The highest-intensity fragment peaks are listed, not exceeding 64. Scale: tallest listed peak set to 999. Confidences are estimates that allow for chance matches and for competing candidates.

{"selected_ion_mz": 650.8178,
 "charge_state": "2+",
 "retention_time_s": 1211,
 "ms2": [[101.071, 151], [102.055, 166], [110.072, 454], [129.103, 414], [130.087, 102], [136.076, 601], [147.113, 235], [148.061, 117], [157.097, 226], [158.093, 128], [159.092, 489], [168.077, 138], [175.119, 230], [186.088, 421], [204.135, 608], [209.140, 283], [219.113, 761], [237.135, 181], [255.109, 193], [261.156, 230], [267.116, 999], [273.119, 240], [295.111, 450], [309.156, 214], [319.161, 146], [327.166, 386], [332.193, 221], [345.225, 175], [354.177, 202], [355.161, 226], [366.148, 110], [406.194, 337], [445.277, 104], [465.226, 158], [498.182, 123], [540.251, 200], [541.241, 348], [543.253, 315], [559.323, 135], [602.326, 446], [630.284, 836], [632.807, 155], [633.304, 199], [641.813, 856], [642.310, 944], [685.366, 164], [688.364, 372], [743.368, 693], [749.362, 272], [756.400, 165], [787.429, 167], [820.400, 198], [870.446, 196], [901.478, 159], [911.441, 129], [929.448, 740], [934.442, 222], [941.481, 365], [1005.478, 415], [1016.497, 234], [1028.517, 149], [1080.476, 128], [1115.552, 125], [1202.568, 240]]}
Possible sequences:
#1 QGSVWLSHSDGK (confidence 0.99)
Modifications: none
Elemental formula: C56H85N17O19
Calculated monoisotopic mass: 1299.6208 Da
Error: +0.2 ppm
Bonds covered: 10 of 11
Protein: PhzF family phenazine biosynthesis isomerase (GPY51_20220, A0A6L9JP26)
Measured neutral mass: 1299.621 Da
Peak identities: 101.07 a1; 110.07 imm. H; 129.10 y1-H2O; 130.09 y1-NH3; 147.11 y1; 158.09 a2; 159.09 imm. W; 168.08 b2-H2O; 186.09 b2; 204.14 y2; 255.11 b3-H2O; 273.12 b3; 319.16 y3; 354.18 b4-H2O; 355.16 b4-NH3; 406.19 y4; 465.23 y8^2+; 541.24 b5-NH3; 543.25 y5; 630.28 y6; 641.81 precursor-H2O^2+; 642.31 precursor-NH3^2+; 743.37 y7; 911.44 y8-H2O; 929.45 y8; 1028.52 y9; 1080.48 b10-NH3; 1115.55 y10
Looks chimeric with: YMANAM(+15.99)GAEGIR, charge 2, m/z 650.29; its peaks: 175.12 y1; 295.11 b2; 345.23 y3; 366.15 b3; 602.33 y6; 749.36 y7; 820.40 y8; 934.44 y9; 1005.48 y10

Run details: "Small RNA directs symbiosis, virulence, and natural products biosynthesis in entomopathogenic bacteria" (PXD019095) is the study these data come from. The sample derives from Photorhabdus laumondii. The protease used was trypsin. For these measurements the instrument was Q Exactive.